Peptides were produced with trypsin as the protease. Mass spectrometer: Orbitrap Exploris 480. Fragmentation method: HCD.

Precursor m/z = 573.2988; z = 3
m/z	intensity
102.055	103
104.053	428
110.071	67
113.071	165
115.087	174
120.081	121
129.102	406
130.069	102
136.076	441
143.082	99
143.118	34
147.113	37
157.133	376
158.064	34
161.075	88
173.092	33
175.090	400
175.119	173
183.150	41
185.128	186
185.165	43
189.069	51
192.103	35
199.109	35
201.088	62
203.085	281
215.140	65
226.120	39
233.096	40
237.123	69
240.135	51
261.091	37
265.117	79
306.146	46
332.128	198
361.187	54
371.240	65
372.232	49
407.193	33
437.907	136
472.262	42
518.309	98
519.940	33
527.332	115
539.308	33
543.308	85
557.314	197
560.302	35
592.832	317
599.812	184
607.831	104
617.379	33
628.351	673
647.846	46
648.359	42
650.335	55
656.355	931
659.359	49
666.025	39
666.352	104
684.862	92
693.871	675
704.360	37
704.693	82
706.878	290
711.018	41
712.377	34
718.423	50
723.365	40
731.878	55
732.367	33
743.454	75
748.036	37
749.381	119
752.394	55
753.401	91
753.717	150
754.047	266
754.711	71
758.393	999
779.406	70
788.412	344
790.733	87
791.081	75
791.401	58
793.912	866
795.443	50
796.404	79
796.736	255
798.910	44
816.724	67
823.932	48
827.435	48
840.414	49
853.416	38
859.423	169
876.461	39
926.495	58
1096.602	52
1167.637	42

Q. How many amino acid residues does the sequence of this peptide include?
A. 15 amino acid residues.

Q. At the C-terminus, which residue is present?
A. L/I, leucine or isoleucine.

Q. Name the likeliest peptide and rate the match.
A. AAYTPEQVDAIRRDL - 99%

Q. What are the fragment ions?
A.
102.055,imm(E)
115.087,a2
136.076,imm(Y)
143.082,b2
306.146,b3
372.232,y6++
407.193,b4
543.308,y9++
607.831,y10++
647.846,y11-NH3++
656.355,y11++
706.878,y12++
743.454,y6
779.406,y13-H2O++
788.412,y13++
823.932,y14++